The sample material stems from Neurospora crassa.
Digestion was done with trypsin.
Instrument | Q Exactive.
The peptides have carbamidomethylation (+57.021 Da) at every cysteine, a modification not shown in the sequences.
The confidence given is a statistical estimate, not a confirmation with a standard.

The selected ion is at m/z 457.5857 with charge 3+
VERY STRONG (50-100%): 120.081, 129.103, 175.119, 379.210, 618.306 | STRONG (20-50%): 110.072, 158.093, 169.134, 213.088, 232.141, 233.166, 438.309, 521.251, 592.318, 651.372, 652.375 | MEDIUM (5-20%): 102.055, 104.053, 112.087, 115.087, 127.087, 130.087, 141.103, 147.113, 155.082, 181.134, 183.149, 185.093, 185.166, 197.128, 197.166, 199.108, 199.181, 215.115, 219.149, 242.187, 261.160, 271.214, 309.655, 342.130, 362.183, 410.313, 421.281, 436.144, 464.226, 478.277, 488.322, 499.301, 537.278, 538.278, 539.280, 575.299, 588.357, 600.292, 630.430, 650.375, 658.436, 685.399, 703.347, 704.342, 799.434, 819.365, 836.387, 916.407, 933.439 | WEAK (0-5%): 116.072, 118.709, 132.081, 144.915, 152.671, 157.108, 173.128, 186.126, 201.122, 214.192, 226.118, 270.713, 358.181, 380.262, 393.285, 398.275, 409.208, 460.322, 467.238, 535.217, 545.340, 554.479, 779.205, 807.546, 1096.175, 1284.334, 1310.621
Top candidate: KLPVPDENVFGR
Confidence: very high
Modified residues: none | Formula: C62H99N17O18 | Precursor mass error: -0.1 ppm | From protein: Lysine decarboxylase-like protein (NCU06711, Q1K6Y0) | Location: 115-126
Peak labels: y1+ (175.119); y2+ (232.141); y3+ (379.210); y4+ (478.277); y5+ (592.318); y7+ (836.387); y8+ (933.439); b2+ (242.187); b4+ (438.309); b6+ (650.375); y1-H2O+ (157.108); y1-NH3+ (158.093); y2-NH3+ (215.115); y3-NH3+ (362.183); y5-NH3+ (575.299); y6-H2O+ (703.347); y6-NH3+ (704.342); y7-NH3+ (819.365); y8-NH3+ (916.407); b4-NH3+ (421.281); a2+ (214.192); a4+ (410.313); PDE internal (342.130); PVPD internal (409.208); E immonium (102.055); R-NH3 immonium (112.087); F immonium (120.081)